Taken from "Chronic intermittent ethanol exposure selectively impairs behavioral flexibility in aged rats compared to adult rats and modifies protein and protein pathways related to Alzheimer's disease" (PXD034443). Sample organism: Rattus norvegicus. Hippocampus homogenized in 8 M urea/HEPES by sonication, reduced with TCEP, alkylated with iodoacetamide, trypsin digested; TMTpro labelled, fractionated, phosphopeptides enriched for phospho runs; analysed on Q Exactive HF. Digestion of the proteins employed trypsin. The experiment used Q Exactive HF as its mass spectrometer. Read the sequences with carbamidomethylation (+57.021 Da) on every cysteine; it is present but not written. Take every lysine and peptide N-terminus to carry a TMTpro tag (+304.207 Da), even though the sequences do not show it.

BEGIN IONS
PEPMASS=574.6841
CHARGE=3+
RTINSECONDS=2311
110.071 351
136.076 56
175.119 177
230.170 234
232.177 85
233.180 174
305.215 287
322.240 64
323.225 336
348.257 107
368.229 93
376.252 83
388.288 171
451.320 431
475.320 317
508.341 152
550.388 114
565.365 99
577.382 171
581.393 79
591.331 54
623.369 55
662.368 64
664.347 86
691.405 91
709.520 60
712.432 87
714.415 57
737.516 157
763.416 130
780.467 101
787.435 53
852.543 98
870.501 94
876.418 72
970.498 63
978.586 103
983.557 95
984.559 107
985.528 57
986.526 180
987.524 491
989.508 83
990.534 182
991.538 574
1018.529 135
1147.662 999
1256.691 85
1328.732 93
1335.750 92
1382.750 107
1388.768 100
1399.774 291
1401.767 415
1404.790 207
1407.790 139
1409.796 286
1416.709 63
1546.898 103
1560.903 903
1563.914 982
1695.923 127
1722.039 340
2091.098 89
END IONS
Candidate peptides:
1) KDSAFGGK [0.90]
PTMs: only the fixed ones
Molecular formula: C59[13C]21H131N13[15N]6O21
Error: +0.6 ppm
Backbone bonds with an ion: 6 of 7
Source protein: Nuclear receptor co-repressor 1 (Ncor1, A0ABK0M011)
Position in protein: 158-165
Taxon: Rattus norvegicus
Observed mass: 1721.030 Da
Interpreted peaks:
305.215,tag ion
451.320,y1
508.341,y2
565.365,y3
709.520,a1
712.432,y4
737.516,b1
852.543,b2
870.501,y6
985.528,y7
1722.039,p